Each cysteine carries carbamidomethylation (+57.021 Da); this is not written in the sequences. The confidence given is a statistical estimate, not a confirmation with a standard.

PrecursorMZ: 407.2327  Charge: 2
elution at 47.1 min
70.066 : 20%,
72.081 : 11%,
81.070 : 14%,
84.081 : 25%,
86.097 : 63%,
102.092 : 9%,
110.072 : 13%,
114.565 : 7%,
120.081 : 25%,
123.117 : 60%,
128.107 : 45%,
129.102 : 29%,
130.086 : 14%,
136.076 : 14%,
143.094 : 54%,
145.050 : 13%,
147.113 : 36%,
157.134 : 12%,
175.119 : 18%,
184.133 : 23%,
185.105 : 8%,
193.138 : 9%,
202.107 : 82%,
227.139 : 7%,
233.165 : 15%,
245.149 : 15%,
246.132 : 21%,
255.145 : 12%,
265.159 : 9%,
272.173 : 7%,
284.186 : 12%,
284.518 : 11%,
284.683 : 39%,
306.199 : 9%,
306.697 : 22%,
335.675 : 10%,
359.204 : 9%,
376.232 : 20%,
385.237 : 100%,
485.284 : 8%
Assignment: KAENVPR
Est. probability: 0.90
Modified residues: none
Monoisotopic mass: 812.4505 Da
Backbone bonds with an ion: 3 of 6
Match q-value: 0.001
Source protein: Rho guanine nucleotide exchange factor 11 (Arhgef11, Q68FM7)
Location: 656-662
Species: Mus musculus
Peak identities:
  70.066 P immonium
  72.081 V immonium
  84.081 K-NH3 immonium
  175.119 y1
  255.145 y2-NH3
  272.173 y2
  485.284 y4

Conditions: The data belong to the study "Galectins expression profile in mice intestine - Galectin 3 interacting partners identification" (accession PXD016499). The sample was prepared from Mus musculus. Cleavage enzyme: trypsin. Precursor fragmentation: HCD.